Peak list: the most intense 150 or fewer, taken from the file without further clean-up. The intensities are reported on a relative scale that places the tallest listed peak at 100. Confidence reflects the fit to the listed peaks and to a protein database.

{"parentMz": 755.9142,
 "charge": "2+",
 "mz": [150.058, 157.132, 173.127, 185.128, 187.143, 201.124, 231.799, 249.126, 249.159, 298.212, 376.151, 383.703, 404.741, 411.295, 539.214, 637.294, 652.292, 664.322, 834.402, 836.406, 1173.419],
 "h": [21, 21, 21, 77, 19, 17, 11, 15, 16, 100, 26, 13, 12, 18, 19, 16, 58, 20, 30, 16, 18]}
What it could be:
- ALLLPDYYLVTVM - 0.90
Calculated monoisotopic mass: 1509.8153 Da
Error: -1.0 ppm
Cleavages seen: 5 of 12
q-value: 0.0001
Source protein: Staphylococcal nuclease domain-containing protein 1 (SND1, Q7KZF4)
Residues: 210-222
Precursor neutral mass: 1509.814 Da
Residues whose order the peaks leave open: A1-L2, P5-T11
Matched peaks: y1 at 150.058 | y2 at 249.126 | b2 at 185.128 | b3 at 298.212 | b4 at 411.295 | a2 at 157.132 | int(VT-CO) at 173.127 | int(VT) at 201.124 | int(PDY) at 376.151 | int(PDYY) at 539.214 | int(PDYYL) at 652.292

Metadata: Organism(s): Homo sapiens. Conditions of this sample: strain: HCT116; material: cells; treatment: doxorubicin and biotin; dose: doxorubicin 1 µM; biotin 50 µM; time: 24 h; medium: McCoy's 5A with dialyzed FBS; extract: streptavidin enrichment of biotinylated proteins. Peptides were generated by digestion with trypsin. Tandem mass spectra were obtained on Q Exactive. Charge deconvolution was applied to those fragments whose charge was readable.